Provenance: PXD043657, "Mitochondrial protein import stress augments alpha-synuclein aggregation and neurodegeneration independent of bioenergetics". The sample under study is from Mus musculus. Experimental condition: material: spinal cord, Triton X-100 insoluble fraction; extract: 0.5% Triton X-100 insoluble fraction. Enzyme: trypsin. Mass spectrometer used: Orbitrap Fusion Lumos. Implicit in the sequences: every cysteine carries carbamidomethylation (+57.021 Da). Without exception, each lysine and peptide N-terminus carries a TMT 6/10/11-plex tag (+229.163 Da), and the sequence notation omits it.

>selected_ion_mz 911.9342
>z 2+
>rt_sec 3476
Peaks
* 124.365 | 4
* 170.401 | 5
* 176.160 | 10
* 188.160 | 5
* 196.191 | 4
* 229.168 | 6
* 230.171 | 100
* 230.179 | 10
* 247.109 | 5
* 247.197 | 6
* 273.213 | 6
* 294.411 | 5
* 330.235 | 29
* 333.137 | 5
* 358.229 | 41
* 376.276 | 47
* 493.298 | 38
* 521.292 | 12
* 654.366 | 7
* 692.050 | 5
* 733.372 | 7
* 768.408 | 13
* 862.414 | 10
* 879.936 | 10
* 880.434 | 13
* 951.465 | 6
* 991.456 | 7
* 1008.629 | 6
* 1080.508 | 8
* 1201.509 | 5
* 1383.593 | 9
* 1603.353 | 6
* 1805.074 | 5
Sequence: QYM(ox)EEENYDK (0.99)
PTMs: oxidation on M3 | Formula: C73[13C]8H121N15[15N]2O28S | Theoretical neutral mass: 1821.8497 Da | Error: +2.3 ppm | Order taken from the database: M3-E6, Y8-D9
Peak annotations:
- 230.171: whole tag
- 330.235: a1
- 358.229: b1
- 376.276: y1
- 493.298: a2
- 521.292: b2
- 654.366: y3
- 733.372: b4-CH4SO
- 768.408: y4
- 862.414: b5-CH4SO
- 879.936: precursor-CH4SO++
- 880.434: y5-NH3
- 991.456: b6-CH4SO
- 1383.593: b9-CH4SO